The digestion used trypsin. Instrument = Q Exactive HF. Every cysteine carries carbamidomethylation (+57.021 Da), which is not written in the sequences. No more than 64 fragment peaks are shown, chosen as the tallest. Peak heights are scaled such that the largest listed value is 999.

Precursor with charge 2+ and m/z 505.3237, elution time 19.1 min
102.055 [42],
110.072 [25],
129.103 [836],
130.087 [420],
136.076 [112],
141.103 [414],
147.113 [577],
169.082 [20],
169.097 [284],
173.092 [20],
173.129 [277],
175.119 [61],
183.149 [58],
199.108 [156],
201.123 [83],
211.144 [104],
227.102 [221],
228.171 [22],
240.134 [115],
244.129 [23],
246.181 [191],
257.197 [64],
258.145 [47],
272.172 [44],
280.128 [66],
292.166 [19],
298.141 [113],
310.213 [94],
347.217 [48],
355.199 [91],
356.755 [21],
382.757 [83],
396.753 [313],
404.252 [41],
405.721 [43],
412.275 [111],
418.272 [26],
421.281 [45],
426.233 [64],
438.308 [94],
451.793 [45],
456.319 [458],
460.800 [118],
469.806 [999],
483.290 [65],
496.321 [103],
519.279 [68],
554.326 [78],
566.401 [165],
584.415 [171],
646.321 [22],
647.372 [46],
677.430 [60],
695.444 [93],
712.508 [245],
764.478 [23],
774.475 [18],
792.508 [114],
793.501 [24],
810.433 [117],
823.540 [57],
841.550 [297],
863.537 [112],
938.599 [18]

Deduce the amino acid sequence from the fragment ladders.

The precursor sits at m/z 505.3237 with charge 2+, so the neutral mass is 1008.633 Da.

y series (read from the C-terminus; start 19.018, water plus a proton):
y1 147.113: +128.095 = K
y2 246.181: +99.068 = V
y4 456.319: +210.138 = a gap, perhaps L/I + P
y5 584.415: +128.096 = K
y6 712.508: +128.093 = K
y7 841.550: +129.042 = E
y8 938.599: +97.049 = P
What remains between the final y ion and the whole peptide (MH+)? 71.04 = A

b series read N-terminus first; origin at a proton (1.007):
b2 169.097: +168.090 = a gap, perhaps A + P
b3 298.141: +129.044 = E
b4 426.233: +128.092 = K
b5 554.326: +128.093 = K
b7 764.478: +210.152 = a gap, perhaps L/I + P
b8 863.537: +99.059 = V
From: last b ion; to: whole peptide (MH+ - H2O); difference: 128.09 = K

Sequence with mass gaps: APEKK[210.152]VK.

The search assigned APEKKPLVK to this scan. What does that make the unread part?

- PL: calculated 210.137, observed 210.152
Whole peptide: calculated 1008.633 Da, measured 1008.633.

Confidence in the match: secure, 99%
Fragment ions: 102.06 -> E immonium, 129.10 -> y1-H2O+, 130.09 -> y1-NH3+, 141.10 -> a2+, 147.11 -> y1+, 169.10 -> b2+, 183.15 -> PL-CO internal, 199.11 -> PE-CO internal, 211.14 -> PL internal, 227.10 -> PE internal, 228.17 -> y2-H2O+, 240.13 -> EK-H2O internal, 246.18 -> y2+, 257.20 -> KK internal, 258.15 -> EK internal, 280.13 -> b3-H2O+, 298.14 -> b3+, 310.21 -> PLV internal, 355.20 -> PEK internal, 356.76 -> y6++, 412.28 -> y7-H2O++, 421.28 -> y7++, 426.23 -> b4+, 438.31 -> y4-H2O+, 456.32 -> y4+, 460.80 -> y8-H2O++, 469.81 -> y8++, 483.29 -> PEKK internal, 496.32 -> parent-H2O++, 554.33 -> b5+, 584.42 -> y5+, 712.51 -> y6+, 764.48 -> b7+, 823.54 -> y7-H2O+, 841.55 -> y7+, 863.54 -> b8+, 938.60 -> y8+